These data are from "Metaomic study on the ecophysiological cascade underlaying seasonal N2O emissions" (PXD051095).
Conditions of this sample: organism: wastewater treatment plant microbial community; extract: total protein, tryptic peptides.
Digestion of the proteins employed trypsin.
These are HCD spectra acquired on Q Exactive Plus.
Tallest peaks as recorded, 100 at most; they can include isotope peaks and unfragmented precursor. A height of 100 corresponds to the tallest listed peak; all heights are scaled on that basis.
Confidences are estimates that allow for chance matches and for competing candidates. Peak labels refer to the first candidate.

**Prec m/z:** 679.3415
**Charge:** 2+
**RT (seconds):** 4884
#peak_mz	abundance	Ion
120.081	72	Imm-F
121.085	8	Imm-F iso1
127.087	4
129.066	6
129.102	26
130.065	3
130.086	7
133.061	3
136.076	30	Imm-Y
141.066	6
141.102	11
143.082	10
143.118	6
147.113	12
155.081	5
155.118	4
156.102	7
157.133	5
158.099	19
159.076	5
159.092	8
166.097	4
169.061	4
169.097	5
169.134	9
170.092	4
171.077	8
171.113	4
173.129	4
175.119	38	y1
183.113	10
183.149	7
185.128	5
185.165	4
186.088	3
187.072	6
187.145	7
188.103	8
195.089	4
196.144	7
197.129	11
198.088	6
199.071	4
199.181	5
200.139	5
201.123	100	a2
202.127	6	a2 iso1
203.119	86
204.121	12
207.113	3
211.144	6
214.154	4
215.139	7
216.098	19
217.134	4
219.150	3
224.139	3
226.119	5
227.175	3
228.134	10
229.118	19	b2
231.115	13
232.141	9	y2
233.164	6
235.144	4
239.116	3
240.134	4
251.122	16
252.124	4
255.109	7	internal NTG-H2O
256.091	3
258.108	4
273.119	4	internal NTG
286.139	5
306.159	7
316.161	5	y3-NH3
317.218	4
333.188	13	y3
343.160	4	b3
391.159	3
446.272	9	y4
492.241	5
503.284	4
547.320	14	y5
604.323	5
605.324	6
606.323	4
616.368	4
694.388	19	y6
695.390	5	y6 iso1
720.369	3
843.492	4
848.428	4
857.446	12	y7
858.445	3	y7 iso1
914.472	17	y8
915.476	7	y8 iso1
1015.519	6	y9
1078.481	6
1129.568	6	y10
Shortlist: {"DINTGYFTITGR": 0.99}
Elemental formula: C60H92N16O20 | Calculated mass: 1356.6674 Da | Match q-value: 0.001 | Order not shown by the fragments: D1-I2